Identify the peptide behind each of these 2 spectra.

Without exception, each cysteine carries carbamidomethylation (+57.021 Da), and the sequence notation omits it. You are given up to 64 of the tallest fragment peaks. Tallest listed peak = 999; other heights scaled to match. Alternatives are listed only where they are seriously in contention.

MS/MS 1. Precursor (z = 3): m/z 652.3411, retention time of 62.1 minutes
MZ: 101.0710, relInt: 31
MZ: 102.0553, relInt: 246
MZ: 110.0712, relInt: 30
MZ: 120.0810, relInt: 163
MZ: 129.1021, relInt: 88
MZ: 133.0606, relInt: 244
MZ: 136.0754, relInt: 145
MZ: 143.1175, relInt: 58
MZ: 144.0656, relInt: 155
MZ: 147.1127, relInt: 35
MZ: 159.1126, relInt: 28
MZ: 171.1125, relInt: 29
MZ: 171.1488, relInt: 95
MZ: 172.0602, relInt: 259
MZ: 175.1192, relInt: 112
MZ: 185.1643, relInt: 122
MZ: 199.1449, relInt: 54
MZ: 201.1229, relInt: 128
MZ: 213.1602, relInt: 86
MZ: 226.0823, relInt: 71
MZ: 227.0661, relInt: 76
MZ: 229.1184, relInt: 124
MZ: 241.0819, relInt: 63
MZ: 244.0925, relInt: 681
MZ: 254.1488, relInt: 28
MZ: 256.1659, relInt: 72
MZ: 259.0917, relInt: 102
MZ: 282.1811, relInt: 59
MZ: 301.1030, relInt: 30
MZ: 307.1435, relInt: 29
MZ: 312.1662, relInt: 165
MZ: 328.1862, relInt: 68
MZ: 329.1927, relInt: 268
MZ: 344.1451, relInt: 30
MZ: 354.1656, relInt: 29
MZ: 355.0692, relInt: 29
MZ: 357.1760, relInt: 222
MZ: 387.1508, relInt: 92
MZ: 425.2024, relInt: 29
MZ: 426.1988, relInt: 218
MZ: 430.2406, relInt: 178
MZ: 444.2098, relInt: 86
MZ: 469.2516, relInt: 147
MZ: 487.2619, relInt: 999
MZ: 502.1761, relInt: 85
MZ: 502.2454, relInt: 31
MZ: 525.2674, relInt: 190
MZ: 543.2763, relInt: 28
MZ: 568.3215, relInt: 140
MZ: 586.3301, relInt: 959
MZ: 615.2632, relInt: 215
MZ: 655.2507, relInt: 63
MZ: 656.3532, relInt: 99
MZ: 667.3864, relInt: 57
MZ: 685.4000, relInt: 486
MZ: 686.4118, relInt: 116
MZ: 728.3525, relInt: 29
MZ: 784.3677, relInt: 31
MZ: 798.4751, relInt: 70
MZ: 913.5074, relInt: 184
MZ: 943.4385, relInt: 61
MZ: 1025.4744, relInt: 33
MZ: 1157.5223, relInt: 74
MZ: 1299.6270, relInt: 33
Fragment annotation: y5+ = 487.26 | y6+ = 586.33 | b2+ = 244.09 | y7+ = 685.40 | y3+ = 329.19 | b3+ = 357.18 | b4-H2O+ = 426.20 | b5-H2O+ = 525.27 | y9+ = 913.51 | y4+ = 430.24 | y3-NH3+ = 312.17 | y5-H2O+ = 469.25 | y6-H2O+ = 568.32 | internal-LS = 201.12 | internal-LD = 229.12 | internal-VL-CO = 185.16 | y1+ = 175.12 | b6+ = 656.35 | internal-VV-CO = 171.15 | internal-DN(+0.98)GV = 387.15 | b4+ = 444.21 | internal-VL = 213.16 | b2-NH3+ = 227.07 | b11+ = 1157.52 | internal-VVG = 256.17 | b2-H2O+ = 226.08 | y8+ = 798.48 | internal-VLD = 328.19 | b9+ = 943.44 | y7-H2O+ = 667.39 | internal-VV = 199.14 | b10-NH3+ = 1025.47 | immonium Q = 101.07 | internal-LDN(+0.98) = 344.15 | b5+ = 543.28
Best candidate: DQLSVLDN(+0.98)GVDIVVGTPGR - 0.95
Modified residues: deamidation on N8 | Molecular formula: C83H139N23O31 | Calculated monoisotopic mass: 1954.0007 Da | Cleavages seen: 14 of 18 | Taxon: Mus musculus

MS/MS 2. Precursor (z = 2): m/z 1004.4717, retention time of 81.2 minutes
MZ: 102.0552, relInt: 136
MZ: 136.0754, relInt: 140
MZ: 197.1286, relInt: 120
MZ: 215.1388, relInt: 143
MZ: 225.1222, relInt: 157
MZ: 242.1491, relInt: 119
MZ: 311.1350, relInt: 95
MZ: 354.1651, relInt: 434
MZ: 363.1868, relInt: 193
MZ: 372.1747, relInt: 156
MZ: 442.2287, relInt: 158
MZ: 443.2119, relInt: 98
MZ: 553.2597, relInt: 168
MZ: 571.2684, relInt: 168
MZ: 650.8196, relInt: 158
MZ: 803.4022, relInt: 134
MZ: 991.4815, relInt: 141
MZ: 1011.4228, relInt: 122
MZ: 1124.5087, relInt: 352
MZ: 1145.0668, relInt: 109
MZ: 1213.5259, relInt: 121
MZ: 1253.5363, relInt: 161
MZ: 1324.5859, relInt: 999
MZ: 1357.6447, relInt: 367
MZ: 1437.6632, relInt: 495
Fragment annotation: y11+ = 1324.59 | y12+ = 1437.66 | b3-H2O+ = 354.17 | y9+ = 1124.51 | y3+ = 363.19 | b5+ = 571.27 | b5-H2O+ = 553.26 | y10+ = 1253.54 | internal-LQ(+0.98)AQ = 442.23 | b2-H2O+ = 225.12 | b3+ = 372.17 | a2+ = 215.14 | a1+ = 102.06 | y8+ = 1011.42 | internal-QI = 242.15 | b4+ = 443.21
Best candidate: ELQ(+0.98)AQIAELQEDFESEK - 0.98
Modified residues: deamidation on Q3 | Molecular formula: C86H134N20O35 | Calculated monoisotopic mass: 2006.9320 Da | Cleavages seen: 8 of 16 | Taxon: Mus musculus

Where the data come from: Taxonomy: Mus musculus. Adult mouse brain lysate incubated with 5'-biotin RNA probes (A or m6A) on streptavidin-agarose, washed, eluted with free biotin; LC-MS/MS on Q Exactive HF, some runs by MudPIT. Protein digestion was performed with trypsin. Analysis was carried out on Q Exactive HF.